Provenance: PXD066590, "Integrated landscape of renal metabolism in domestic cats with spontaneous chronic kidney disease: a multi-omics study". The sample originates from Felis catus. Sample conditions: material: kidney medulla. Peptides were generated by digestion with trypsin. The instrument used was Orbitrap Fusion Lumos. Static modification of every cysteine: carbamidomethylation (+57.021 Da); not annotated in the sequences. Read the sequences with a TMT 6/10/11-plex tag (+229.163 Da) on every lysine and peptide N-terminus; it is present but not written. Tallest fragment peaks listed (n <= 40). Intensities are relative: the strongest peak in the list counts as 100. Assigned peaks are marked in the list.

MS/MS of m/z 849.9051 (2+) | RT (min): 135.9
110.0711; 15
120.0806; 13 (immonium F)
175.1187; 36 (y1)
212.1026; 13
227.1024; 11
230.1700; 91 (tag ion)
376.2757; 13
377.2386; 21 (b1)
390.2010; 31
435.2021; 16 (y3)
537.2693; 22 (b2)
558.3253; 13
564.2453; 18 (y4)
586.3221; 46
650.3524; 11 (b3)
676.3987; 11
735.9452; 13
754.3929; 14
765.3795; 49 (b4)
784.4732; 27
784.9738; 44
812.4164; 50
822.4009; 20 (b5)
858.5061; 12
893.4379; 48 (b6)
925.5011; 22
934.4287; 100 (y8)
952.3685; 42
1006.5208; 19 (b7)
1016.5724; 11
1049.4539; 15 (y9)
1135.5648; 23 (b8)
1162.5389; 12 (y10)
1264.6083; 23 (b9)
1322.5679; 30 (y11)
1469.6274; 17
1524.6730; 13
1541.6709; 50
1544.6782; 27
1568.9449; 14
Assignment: FCLDGALEEMER
Confidence: 0.99
Modifications: only the fixed ones; Calculated mass: 1697.7956 Da; Error: +0.0 ppm; Cleavages seen: 10 of 11; Protein's organism: Felis catus; Order taken from the database: M10-E11